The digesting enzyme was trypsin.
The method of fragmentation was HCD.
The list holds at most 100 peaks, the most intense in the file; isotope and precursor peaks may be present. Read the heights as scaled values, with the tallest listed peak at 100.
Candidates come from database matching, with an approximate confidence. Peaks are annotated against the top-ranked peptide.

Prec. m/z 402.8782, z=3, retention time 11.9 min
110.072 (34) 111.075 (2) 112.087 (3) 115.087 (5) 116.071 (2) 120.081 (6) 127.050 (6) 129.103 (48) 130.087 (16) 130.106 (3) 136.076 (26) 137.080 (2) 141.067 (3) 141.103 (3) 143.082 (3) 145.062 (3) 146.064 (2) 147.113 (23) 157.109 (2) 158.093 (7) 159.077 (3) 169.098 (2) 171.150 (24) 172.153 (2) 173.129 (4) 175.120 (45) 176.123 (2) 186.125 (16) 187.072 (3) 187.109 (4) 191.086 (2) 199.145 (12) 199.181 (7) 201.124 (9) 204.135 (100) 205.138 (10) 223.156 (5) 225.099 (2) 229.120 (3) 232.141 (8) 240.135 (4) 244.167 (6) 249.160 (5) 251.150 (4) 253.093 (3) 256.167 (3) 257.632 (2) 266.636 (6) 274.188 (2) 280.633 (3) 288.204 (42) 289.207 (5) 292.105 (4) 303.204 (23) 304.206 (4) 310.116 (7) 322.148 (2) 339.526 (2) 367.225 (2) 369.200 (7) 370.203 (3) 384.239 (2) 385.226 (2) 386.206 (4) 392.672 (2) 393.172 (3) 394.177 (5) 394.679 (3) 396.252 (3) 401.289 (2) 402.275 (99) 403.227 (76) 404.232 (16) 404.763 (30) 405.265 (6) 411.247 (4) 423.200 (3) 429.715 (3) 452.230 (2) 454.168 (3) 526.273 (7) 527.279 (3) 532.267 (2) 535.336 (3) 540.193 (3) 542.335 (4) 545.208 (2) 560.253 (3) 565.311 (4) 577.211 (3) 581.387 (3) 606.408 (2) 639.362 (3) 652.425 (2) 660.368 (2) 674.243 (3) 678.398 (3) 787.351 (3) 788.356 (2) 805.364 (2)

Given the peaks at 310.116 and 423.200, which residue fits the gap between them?
They sit 113.084 apart, and that matches leucine or isoleucine (L/I) (residue mass 113.084).

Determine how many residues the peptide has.
Residues: 12.

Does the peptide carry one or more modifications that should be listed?
The answer is no.

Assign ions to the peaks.
147.113 is y(1) | 204.135 is y(2) | 303.204 is y(3) | 310.116 is b(3) | 423.200 is b(4) | 280.633 is b(5)²⁺ | 805.364 is b(8) | 129.103 is y(1)-H2O | 130.087 is y(1)-NH3 | 186.125 is y(2)-H2O | 187.109 is y(2)-NH3 | 542.335 is y(6)-H2O | 292.105 is b(3)-H2O | 787.351 is b(8)-H2O | 394.177 is b(8)-H2O²⁺ | 145.062 is a(2) | 256.167 is VVG internal | 110.072 is immonium H | 111.075 is immonium H+i | 130.106 is y(1)-H2O+i | 205.138 is y(2)+i | 304.206 is y(3)+i | 394.679 is b(8)-H2O²⁺+i | 788.356 is b(8)-H2O+i

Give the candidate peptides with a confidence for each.
GDHIHSGTVVGK
Confidence in the match: 0.99

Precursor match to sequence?
The mass error is -2.1 ppm, as the calculated m/z is 402.8790.